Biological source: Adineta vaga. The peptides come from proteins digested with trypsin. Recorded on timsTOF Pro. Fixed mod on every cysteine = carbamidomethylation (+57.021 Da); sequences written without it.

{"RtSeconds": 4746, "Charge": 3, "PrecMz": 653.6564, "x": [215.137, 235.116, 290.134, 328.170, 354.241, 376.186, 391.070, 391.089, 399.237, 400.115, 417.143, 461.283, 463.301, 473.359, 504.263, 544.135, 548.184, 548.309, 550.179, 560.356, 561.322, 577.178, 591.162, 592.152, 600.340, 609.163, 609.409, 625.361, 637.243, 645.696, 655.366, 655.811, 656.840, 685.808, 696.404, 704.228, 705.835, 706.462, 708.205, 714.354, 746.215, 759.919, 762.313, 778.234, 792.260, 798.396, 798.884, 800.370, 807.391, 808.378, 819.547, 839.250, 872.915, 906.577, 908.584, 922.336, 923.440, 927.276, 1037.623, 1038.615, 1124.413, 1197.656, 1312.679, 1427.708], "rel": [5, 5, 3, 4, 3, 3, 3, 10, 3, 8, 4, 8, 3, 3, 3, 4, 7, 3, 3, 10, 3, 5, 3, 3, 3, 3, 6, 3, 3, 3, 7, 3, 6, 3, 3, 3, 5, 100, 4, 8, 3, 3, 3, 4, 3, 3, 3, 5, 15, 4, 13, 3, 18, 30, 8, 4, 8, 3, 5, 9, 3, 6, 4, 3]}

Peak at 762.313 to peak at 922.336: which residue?
The interval measures 160.023 and matches cysteine (C) with carbamidomethylation, residue mass 160.031.

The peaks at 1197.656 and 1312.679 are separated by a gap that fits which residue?
The separation is 115.023, consistent with aspartate (D) at residue mass 115.027.

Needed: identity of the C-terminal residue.
K = lysine.

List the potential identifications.
  ITMWDDCMSIPHLLVK, almost certain, 99%

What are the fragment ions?
| m/z | ion |
|---|---|
| 706.462 | y6 |
| 906.577 | y8 |
| 872.915 | y14^2 |
| 807.391 | y13^2 |
| 819.547 | y7 |
| 560.356 | int. PHLLV |
| 391.089 | int. DDC |
| 714.354 | y12^2 |
| 923.440 | y15^2 |
| 548.184 | int. MWDD |
| 1197.656 | y10 |
| 656.840 | y11^2 |
| 609.409 | y5 |
| 1037.623 | y9 |
| 215.137 | b2 |
| 705.835 | y12-NH3^2 |
| 922.336 | b7 |
| 328.170 | b3-H2O |
| 1312.679 | y11 |
| 417.143 | int. WDD |
| 798.396 | y13-H2O^2 |
| 798.884 | y13-NH3^2 |
| 1427.708 | y12 |
| 463.301 | int. HLLV |
| 762.313 | b6 |

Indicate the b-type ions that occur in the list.
b2, b6 and b7.

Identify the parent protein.
Peptide deformylase (EDS130_LOCUS817, A0A813PFN9, Adineta ricciae), residues 136 to 151; it is shared, with other genes numbering 1.

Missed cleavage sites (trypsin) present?
No site was missed.